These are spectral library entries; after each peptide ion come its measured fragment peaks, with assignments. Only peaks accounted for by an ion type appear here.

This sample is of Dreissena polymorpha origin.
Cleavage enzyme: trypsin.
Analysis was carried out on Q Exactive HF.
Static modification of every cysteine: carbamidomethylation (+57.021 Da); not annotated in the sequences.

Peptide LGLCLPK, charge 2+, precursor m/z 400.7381
```text
70.066 [12.0%] = P immonium
84.081 [5.1%] = K-NH3 immonium
86.097 [100.0%] = L/I immonium
129.102 [6.7%] = y1-H2O+
130.086 [1.9%] = y1-NH3+
133.043 [7.4%] = C(cam) immonium
143.118 [12.6%] = a2+
147.112 [5.9%] = y1+
171.113 [8.0%] = b2+
226.154 [6.6%] = y2-H2O+
244.165 [34.3%] = y2+
246.127 [3.1%] = internal LC-CO
274.122 [3.6%] = internal LC
331.143 [19.7%] = internal GLC
357.249 [3.8%] = y3+
444.229 [2.0%] = b4+
517.278 [4.3%] = y4+
630.365 [2.1%] = y5+
687.388 [7.8%] = y6+
```
Reliability: 0.99

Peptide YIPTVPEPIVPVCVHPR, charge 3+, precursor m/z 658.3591
```text
136.076 [40.5%] = Y immonium
169.133 [9.0%] = internal VP-CO
171.113 [7.2%] = internal PT-CO
175.119 [10.9%] = y1+
181.097 [29.0%] = internal PT-H2O
183.114 [2.4%] = internal TV-H2O
183.150 [16.8%] = internal IP-CO
197.128 [5.1%] = internal VP
199.108 [19.7%] = internal PT
201.124 [5.8%] = internal TV
211.144 [22.5%] = internal IP
227.103 [13.5%] = internal PE
249.160 [32.9%] = a2+
272.172 [10.5%] = y2+
277.155 [5.7%] = b2+
280.165 [18.8%] = internal PTV-H2O
298.176 [7.3%] = internal PTV
310.212 [12.8%] = internal PIV
324.156 [7.5%] = internal PEP
432.730 [16.5%] = y7++
437.240 [9.8%] = internal PEPI
482.261 [5.7%] = y8++
508.306 [7.0%] = y4+
524.272 [15.7%] = internal PTVPE
536.308 [7.7%] = internal PEPIV
587.327 [7.6%] = y10++
668.330 [15.6%] = y5+
767.397 [6.8%] = y6+
847.431 [3.1%] = y7-NH3+
864.451 [100.0%] = y7+
963.517 [16.6%] = y8+
1076.607 [2.8%] = y9+
1173.657 [22.1%] = y10+
1302.680 [2.1%] = y11+
1399.766 [13.5%] = y12+
```
Reliability: 0.99